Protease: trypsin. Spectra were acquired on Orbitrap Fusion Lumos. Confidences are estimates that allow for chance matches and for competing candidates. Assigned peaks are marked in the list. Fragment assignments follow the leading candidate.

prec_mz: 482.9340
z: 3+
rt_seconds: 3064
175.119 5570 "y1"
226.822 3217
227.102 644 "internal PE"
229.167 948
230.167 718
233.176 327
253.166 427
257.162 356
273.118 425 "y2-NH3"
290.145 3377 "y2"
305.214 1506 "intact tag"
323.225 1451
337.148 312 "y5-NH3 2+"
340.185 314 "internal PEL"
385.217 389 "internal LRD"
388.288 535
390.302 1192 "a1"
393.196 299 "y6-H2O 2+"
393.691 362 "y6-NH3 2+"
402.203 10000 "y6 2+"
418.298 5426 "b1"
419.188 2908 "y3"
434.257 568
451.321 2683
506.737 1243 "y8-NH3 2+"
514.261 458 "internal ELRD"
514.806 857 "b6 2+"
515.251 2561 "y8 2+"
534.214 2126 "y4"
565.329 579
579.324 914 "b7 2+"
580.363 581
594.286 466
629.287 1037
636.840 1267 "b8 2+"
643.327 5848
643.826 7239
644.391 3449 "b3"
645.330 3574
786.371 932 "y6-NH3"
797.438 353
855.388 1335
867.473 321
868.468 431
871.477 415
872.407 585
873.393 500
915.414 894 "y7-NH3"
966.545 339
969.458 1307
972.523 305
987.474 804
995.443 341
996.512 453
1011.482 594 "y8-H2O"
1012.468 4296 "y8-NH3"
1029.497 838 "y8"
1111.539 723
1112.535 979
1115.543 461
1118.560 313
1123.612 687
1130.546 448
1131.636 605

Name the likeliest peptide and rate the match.
1. (tmtpro)-LPELRDEDR, probability 99%

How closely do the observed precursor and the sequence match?
The theoretical m/z is 482.9339, which gives an error of +0.2 ppm.